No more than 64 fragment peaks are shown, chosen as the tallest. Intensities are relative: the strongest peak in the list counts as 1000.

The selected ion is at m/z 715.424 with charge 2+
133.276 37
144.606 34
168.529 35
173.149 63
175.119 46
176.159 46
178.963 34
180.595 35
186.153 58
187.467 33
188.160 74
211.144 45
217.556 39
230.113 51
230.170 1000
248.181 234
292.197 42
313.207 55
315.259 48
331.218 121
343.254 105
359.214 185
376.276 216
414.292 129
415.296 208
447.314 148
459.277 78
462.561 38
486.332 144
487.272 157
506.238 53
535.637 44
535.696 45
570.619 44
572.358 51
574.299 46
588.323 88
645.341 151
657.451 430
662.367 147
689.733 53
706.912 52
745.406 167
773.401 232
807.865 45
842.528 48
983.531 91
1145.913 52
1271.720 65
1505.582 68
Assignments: y1 376.276; y2 447.314; y4 657.451; y6 842.528; b1 359.214; b2 487.272; b3 588.323; b4 645.341; b5 773.401; b7 983.531; a1 331.218; a2 459.277; a5 745.406; p-NH3²⁺ 706.912; whole tag 230.170
Top candidate: (tmt)-EQTGQPLAK(tmt), 0.99
Elemental formula: C57[13C]8H110N14[15N]2O19 | Theoretical neutral mass: 1428.8342 Da | Intensity explained: 57% | Cleavages seen: 7 of 8 | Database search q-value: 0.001 | From protein: Paracaspase (Malt1, D4A980) | Protein's organism: Rattus norvegicus | Observed mass: 1428.833 Da

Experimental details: Organism of origin: Rattus norvegicus. Sample details: material: whole brain. The protease used was trypsin. The measurements used Orbitrap Fusion as the mass spectrometer and HCD for fragmentation.